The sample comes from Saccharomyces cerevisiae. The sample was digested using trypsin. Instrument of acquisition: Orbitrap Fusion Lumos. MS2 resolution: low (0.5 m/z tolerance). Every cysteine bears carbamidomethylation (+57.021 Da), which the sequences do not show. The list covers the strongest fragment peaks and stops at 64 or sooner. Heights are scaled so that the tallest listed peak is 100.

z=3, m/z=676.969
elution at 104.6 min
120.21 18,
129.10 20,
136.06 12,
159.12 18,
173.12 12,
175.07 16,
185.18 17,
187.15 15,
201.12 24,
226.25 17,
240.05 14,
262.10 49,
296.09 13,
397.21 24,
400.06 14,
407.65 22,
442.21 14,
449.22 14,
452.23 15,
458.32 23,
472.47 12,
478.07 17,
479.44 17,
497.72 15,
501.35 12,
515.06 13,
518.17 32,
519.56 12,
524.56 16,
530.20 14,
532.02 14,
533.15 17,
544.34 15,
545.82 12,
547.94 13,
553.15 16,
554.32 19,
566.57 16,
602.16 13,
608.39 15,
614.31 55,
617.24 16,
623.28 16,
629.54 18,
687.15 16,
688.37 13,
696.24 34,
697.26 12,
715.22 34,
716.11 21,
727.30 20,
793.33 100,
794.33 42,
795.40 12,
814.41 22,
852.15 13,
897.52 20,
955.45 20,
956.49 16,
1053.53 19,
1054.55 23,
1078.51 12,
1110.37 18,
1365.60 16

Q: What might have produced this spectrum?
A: RYS[Phospho]EVVTSSFPSMTDSR
Confidence in the match: highly likely, 90%
Close rivals: RY[Phospho]SEVVTSSFPSMTDSR (less likely, 5%)

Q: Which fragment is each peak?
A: 793.33 y7; 262.10 y2; 794.33 y7 M+1; 715.22 b5; 696.24 y6; 518.17 b4-H3PO4; 397.21 y7++; 458.32 b7++; 814.41 b6; 407.65 b6++; 716.11 b5 M+1; 129.10 a1; 727.30 b13-H3PO4++; 478.07 y4; 175.07 y1; 617.24 b5-H3PO4; 608.39 y11++; 136.06 imm. Y

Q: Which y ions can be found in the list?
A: y1, y2, y4, y6, y7 and y11.